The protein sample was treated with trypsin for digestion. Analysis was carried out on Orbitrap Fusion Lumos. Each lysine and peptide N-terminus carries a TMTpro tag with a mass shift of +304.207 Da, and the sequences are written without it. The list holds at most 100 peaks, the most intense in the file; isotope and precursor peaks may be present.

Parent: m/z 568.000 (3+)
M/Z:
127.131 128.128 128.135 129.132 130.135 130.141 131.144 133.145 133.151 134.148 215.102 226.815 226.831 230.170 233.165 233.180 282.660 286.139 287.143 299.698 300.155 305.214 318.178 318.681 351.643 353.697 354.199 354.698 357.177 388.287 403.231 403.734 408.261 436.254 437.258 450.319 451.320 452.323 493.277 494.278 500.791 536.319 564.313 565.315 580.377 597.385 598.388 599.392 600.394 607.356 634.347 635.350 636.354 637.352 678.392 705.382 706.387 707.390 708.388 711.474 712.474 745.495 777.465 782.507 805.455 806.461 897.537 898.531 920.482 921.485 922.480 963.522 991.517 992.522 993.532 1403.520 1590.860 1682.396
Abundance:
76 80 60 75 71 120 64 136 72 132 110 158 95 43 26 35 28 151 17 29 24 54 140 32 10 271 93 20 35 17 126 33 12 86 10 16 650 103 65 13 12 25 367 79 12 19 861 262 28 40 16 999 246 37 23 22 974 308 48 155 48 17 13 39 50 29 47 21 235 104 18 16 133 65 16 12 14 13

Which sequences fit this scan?
MGAAAVDALFK [99%]

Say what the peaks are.
451.320 (y1+), 598.388 (y2+), 299.698 (y2++), 711.474 (y3+), 782.507 (y4+), 897.537 (y5+), 436.254 (b1+), 493.277 (b2+), 564.313 (b3+), 635.350 (b4+), 706.387 (b5+), 805.455 (b6+), 920.482 (b7+), 991.517 (b8+), 580.377 (y2-H2O+), 408.261 (a1+), 536.319 (a3+), 607.356 (a4+), 678.392 (a5+), 777.465 (a6+), 963.522 (a8+), 215.102 (internal VD), 286.139 (internal AVD), 300.155 (internal DAL), 357.177 (internal AAVD), 305.214 (whole tag), 127.131 (reporter ion), 128.128 (reporter ion), 128.135 (reporter ion), 129.132 (reporter ion), 130.135 (reporter ion), 130.141 (reporter ion), 131.144 (reporter ion), 133.145 (reporter ion), 133.151 (reporter ion), 134.148 (reporter ion), 287.143 (internal AVD isotope), 437.258 (b1+ isotope), 452.323 (y1+ isotope), 494.278 (b2+ isotope), 565.315 (b3+ isotope), 599.392 (y2+ isotope), 600.394 (y2+ 2nd isotope), 636.354 (b4+ isotope), 637.352 (b4+ 2nd isotope), 707.390 (b5+ isotope), 708.388 (b5+ 2nd isotope), 712.474 (y3+ isotope), 806.461 (b6+ isotope), 921.485 (b7+ isotope), 992.522 (b8+ isotope), 993.532 (b8+ 2nd isotope)

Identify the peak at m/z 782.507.
That's y4+ at m/z 782.507, in other words the last 4 residues (ALFK), charge 1+.

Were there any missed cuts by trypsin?
No, none.

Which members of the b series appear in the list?
b1, b2, b3, b4, b5, b6, b7 and b8.